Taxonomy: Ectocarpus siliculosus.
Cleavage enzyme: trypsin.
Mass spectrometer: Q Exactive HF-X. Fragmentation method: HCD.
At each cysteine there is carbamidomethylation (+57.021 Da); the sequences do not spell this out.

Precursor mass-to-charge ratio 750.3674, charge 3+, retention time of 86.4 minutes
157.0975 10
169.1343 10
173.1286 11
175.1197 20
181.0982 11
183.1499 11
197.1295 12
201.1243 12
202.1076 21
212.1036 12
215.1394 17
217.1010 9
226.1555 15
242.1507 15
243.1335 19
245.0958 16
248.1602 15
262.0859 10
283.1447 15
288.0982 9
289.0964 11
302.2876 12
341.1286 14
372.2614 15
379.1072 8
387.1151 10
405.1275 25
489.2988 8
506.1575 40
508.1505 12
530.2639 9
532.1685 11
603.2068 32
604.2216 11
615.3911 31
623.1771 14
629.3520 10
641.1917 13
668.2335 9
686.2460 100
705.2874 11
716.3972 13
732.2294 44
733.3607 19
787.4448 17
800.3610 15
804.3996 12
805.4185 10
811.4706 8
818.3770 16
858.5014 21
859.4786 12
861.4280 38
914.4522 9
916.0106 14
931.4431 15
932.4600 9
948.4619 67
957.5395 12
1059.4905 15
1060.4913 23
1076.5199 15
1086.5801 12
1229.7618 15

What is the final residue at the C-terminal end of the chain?
K = lysine.

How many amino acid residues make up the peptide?
Its length is 20 residues.

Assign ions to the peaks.
248.1602 y2 | 489.2988 y4 | 705.2874 b6 | 733.3607 y6 | 800.3610 b7-18 | 804.3996 y7 | 818.3770 b7 | 861.4280 y8 | 931.4431 b8 | 948.4619 y9 | 1059.4905 y10-17 | 1060.4913 b9 | 1076.5199 y10

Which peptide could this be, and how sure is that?
SDLCQTLIELQSGADELQTK 99%